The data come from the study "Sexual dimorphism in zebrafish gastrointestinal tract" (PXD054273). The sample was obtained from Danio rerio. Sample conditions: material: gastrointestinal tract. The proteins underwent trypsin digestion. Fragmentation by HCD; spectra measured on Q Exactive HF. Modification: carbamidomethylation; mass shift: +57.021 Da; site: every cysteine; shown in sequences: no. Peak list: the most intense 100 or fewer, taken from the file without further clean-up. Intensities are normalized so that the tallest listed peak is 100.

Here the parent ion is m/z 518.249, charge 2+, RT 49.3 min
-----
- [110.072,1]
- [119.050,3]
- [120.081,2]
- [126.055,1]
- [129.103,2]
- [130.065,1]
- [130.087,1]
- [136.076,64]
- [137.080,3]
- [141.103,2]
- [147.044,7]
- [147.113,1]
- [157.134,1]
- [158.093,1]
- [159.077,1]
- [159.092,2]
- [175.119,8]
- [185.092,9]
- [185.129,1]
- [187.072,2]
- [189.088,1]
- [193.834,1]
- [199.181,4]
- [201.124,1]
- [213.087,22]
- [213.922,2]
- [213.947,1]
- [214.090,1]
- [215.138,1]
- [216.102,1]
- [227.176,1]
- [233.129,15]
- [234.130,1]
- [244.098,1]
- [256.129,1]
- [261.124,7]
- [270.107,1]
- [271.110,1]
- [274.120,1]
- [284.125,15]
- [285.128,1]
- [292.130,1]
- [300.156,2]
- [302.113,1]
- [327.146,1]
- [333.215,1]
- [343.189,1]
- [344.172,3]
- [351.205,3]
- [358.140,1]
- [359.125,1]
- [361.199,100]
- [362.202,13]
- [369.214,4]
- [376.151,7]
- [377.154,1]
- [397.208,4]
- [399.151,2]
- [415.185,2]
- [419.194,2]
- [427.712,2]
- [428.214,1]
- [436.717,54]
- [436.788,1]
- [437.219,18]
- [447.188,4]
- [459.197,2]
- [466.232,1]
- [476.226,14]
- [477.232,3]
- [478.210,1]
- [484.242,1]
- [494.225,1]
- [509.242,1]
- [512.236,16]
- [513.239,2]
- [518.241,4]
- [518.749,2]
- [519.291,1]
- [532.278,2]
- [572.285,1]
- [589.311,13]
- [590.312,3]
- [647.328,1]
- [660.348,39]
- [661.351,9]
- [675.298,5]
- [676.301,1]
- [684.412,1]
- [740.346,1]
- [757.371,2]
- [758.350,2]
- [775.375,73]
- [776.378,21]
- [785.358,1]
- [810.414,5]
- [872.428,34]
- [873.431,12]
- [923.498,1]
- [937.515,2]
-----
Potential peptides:
1. YPDAIDWR, near certain
Modifications: none
Elemental formula: C48H66N12O14
Share of listed intensity explained: 89%
Bonds covered: 7 of 7
Protein: Pro-cathepsin H (ctsh, Q6NWF2)
Measured neutral mass: 1034.483 Da
Specificity: one end was not made by the enzyme
Explained peaks:
y1 175.119
y2 361.199
y3 476.226
y4 589.311
y5 660.348
y6 775.375
y7 872.428
y7 2+ 436.717
b2 261.124
b3 376.151
b4 447.188
b6 675.298
y1-NH3 158.093
y2-H2O 343.189
y2-NH3 344.172
y3-NH3 459.197
y4-NH3 572.285
y6-H2O 757.371
y6-NH3 758.350
y7-H2O 2+ 427.712
b3-H2O 358.140
a2 233.129
a4 419.194
parent-H2O 2+ 509.242
AI-CO internal 157.134
DA-CO internal 159.077
PD-CO internal 185.092
AI internal 185.129
DA internal 187.072
PD internal 213.087
DW-CO internal 274.120
PDA internal 284.125
DAI internal 300.156
DW internal 302.113
PDAI internal 397.208
DAID internal 415.185
PDAID internal 512.236
Imm-Y 136.076
Imm-W 159.092
Imm-Y isotope 137.080
PD internal isotope 214.090
a2 isotope 234.130
PDA internal isotope 285.128
y2 isotope 362.202
b3 isotope 377.154
y7-H2O 2+ isotope 428.214
y7 2+ isotope 437.219
y3 isotope 477.232
PDAID internal isotope 513.239
y4 isotope 590.312
y5 isotope 661.351
b6 isotope 676.301
y6 isotope 776.378
y7 isotope 873.431